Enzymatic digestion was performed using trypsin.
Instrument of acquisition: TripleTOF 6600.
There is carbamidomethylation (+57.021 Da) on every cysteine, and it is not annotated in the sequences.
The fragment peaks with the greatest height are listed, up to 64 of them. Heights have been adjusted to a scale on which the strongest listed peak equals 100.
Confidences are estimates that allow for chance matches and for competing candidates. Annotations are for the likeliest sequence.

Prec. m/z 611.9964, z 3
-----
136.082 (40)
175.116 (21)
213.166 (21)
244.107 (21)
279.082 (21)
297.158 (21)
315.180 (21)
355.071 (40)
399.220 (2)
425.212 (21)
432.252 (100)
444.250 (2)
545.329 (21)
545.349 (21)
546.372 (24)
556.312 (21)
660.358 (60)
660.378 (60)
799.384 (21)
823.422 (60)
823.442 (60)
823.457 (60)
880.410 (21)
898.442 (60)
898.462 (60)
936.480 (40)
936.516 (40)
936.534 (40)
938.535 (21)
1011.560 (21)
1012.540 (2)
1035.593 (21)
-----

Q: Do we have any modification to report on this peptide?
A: No, nothing to report.

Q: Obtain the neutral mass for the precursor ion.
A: Take the m/z, subtract 1.00728, multiply what remains by 3, and you get 1832.967 Da.

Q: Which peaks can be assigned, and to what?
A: 175.116 (y1), 432.252 (y4), 545.349 (y5), 660.358 (y6), 823.422 (y7), 936.516 (y8), 1035.593 (y9), 556.312 (b6), 799.384 (b8), 898.462 (b9), 1011.560 (b10), 297.158 (b4-H2O)

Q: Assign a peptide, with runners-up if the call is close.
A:
- IGGSLQDQVLYDIGSLR (confidence 99%)

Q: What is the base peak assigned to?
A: m/z 432.252, ion y4, the last 4 residues (GSLR), charge 1+.

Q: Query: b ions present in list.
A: b6, b8, b9 and b10.